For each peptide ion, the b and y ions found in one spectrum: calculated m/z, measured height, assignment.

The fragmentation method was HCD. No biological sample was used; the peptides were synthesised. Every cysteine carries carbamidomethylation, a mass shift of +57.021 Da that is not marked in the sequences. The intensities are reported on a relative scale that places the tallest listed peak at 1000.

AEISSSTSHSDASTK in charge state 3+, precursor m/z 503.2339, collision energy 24
654.3073 1000 = y13^2,
597.7653 767 = y12^2,
201.0870 408 = b2,
554.2493 211 = y11^2,
718.8286 63 = y14^2,
314.1711 52 = b3,
608.2886 46 = y6,
510.7332 45 = y10^2,
406.2296 33 = y4,
467.2173 27 = y9^2,
745.3475 25 = y7,
147.1128 14 = y1

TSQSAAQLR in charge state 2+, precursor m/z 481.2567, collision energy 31
645.3679 1000 = y6,
487.2987 493 = y4,
558.3358 397 = y5,
175.1190 325 = y1,
773.4265 325 = y7,
189.0870 191 = b2,
416.2616 173 = y3,
288.2030 99 = y2,
860.4584 41 = y8

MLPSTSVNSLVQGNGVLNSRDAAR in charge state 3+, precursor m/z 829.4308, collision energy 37
175.1190 1000 = y1,
885.9639 729 = y17^2,
828.9424 607 = y16^2,
317.1932 503 = y3,
1121.5803 465 = y22^2,
785.4265 400 = y15^2,
1073.0540 391 = y21^2,
679.3502 349 = y13^2,
728.8844 297 = y14^2,
529.7887 286 = y10^2,
935.4981 279 = y18^2,
979.0141 217 = y19^2

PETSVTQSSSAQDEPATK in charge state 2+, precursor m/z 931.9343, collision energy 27
1349.6179 1000 = y13,
416.2504 833 = y4,
1120.5117 619 = y11,
328.1503 428 = b3,
1033.4796 359 = y10,
1248.5702 322 = y12,
514.2507 321 = b5,
227.1026 308 = b2,
545.2930 279 = y5,
1447.6183 248 = b14,
946.4476 246 = y9,
415.1823 236 = b4,
1448.6864 229 = y14,
743.3570 217 = b7,
1318.5757 174 = b13,
859.4156 158 = y8,
788.3785 155 = y7,
615.2985 153 = b6,
660.3199 151 = y6,
1535.7184 151 = y15,
1636.7660 138 = y16,
248.1605 124 = y2,
818.8867 114 = y16^2,
830.3890 105 = b8,
147.1128 78 = y1,
1203.5488 71 = b12,
917.4211 56 = b9,
1075.4902 50 = b11,
319.1976 38 = y3,
1615.7083 29 = b16,
675.3126 28 = y13^2,
1004.4531 27 = b10,
883.4080 22 = y17^2

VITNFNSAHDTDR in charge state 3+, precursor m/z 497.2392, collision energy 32
639.2789 1000 = y11^2,
531.7336 647 = y9^2,
643.2794 590 = y5,
915.3915 485 = y8,
801.3486 448 = y7,
213.1598 440 = b2,
588.7551 383 = y10^2,
506.2205 382 = y4,
391.1936 355 = y3,
175.1190 352 = y1,
714.3165 325 = y6,
1062.4600 292 = y9,
458.1994 274 = y8^2,
322.1433 153 = y5^2,
401.1779 139 = y7^2,
695.8209 92 = y12^2,
357.6619 47 = y6^2,
290.1459 47 = y2,
1176.5028 39 = y10,
314.2074 35 = b3,
1277.5505 7 = y11,
575.3188 3 = b5

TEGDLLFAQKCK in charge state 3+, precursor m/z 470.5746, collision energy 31
590.3132 1000 = y10^2,
781.4025 701 = y6,
634.3341 463 = y5,
231.0975 378 = b2,
654.8345 262 = y11^2,
504.2890 256 = y8^2,
391.2049 218 = y6^2,
447.7469 214 = y7^2,
307.1435 175 = y2,
894.4866 171 = y7,
435.2384 169 = y3,
563.2970 134 = y4,
147.1128 123 = y1,
561.8024 70 = y9^2,
317.6707 57 = y5^2,
516.2300 47 = b5,
403.1460 43 = b4,
629.3141 26 = b6,
1007.5707 25 = y8,
288.1190 17 = b3,
282.1521 12 = y4^2